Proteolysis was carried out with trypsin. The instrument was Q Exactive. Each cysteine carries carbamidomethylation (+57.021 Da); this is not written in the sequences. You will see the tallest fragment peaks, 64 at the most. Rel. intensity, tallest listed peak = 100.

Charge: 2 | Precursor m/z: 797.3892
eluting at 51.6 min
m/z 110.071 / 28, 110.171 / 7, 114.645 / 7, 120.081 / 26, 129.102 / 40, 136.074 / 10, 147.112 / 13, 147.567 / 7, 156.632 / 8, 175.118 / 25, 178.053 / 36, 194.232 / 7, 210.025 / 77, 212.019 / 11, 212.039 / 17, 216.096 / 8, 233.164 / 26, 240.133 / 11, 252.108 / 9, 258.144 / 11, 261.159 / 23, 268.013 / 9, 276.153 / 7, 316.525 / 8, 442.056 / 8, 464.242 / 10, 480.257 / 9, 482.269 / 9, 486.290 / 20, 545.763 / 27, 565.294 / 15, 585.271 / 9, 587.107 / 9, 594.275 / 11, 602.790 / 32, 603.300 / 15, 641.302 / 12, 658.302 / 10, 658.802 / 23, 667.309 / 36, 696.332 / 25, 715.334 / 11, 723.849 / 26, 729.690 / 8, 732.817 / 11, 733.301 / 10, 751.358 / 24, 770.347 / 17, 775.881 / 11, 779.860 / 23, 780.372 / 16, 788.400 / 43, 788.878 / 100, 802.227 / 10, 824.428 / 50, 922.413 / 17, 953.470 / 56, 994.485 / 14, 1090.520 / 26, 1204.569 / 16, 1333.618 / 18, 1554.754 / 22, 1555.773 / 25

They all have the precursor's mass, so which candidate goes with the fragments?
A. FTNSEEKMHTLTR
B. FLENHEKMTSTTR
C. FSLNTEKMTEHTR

The peptide is FLENHEKMTSTTR (B).

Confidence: confident
Peak assignments:
- 110.071: imm. H
- 120.081: imm. F
- 175.118: y1
- 233.164: a2
- 240.133: internal EK-H2O
- 252.108: internal NH
- 258.144: internal EK
- 261.159: b2
- 464.242: y4
- 545.763: y9++
- 565.294: y5
- 594.275: y10-NH3++
- 602.790: y10++
- 641.302: b5
- 658.302: y11-H2O++
- 658.802: y11-NH3++
- 667.309: y11++
- 696.332: y6
- 715.334: y12-NH3++
- 723.849: y12++
- 770.347: b6
- 788.878: precursor-NH3++
- 824.428: y7
- 953.470: y8
- 1090.520: y9
- 1204.569: y10
- 1333.618: y11